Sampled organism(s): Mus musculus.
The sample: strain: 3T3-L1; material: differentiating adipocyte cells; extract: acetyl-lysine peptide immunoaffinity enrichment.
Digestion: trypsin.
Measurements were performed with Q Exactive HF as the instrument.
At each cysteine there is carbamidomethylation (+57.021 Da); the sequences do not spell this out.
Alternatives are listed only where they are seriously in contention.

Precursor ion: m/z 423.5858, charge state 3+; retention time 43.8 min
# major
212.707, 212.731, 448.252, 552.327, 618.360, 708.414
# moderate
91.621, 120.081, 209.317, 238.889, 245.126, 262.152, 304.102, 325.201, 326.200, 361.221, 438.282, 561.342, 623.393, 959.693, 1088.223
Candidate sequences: {"RPAINVGLSVSR": "99%"}
PTMs: none
Elemental formula: C54H97N19O16
Calculated monoisotopic mass: 1267.7361 Da
Measured neutral mass: 1267.736 Da
Order not shown by the fragments: R1-A3, S11-R12
Explained peaks: 552.327 b5 | 618.360 y6 | 448.252 y4 | 708.414 b7 | 325.201 b3 | 438.282 b4 | 245.126 y2-17 | 326.200 b6^2+ | 561.342 y5 | 361.221 y3 | 262.152 y2